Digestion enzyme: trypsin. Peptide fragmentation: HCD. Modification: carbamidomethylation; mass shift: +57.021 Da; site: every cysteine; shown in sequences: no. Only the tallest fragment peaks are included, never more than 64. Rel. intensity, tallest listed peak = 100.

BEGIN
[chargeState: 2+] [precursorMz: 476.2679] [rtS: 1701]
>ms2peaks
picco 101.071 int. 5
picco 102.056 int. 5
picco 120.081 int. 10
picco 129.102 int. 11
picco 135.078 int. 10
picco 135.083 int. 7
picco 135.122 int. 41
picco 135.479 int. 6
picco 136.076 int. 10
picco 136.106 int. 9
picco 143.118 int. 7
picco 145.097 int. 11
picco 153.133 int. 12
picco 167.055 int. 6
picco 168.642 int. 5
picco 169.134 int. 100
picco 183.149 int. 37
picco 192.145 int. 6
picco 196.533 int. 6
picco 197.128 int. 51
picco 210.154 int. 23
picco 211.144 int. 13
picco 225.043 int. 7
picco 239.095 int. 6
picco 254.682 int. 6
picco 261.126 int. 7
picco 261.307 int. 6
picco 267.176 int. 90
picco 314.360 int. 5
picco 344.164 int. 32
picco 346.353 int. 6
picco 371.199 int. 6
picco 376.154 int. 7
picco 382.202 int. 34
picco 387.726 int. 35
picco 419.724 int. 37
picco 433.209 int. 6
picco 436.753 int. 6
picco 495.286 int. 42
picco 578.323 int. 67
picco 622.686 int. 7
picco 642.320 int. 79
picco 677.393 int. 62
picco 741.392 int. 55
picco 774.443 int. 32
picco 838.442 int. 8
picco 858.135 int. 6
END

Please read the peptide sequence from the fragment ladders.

From precursor m/z 476.2679 and charge 2+, the neutral mass comes to 950.521 Da.

Take water plus a proton (19.018) as the start and read the y series from the C-terminus:
y1 153.133: +134.115 = K(+6.02)
y2 210.154: +57.021 = G
y3 267.176: +57.022 = G
y4 382.202: +115.026 = D
y5 495.286: +113.084 = L/I
y6 642.320: +147.034 = M(+15.99)
y7 741.392: +99.072 = V
y8 838.442: +97.050 = P
From the last y ion to the intact peptide (MH+): 113.09 = L/I

Match = LPVM[Oxidation]LDGGK[Label:13C(6)], mass (calc.) = 950.520 Da. Telling L from I takes more than these masses.

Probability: 99%
Peak annotations: 153.13 = y1; 210.15 = y2; 267.18 = y3; 382.20 = y4; 495.29 = y5; 642.32 = y6; 741.39 = y7; 371.20 = y7^2; 838.44 = y8; 419.72 = y8^2; 211.14 = b2; 135.12 = y1-18; 136.11 = y1-17; 192.15 = y2-18; 578.32 = y6-64; 677.39 = y7-64; 774.44 = y8-64; 387.73 = y8-64^2; 183.15 = a2; 169.13 = int. PV-28; 197.13 = int. PV; 261.13 = int. M[Oxidation]L; 344.16 = int. PVM[Oxidation]; 376.15 = int. M[Oxidation]LD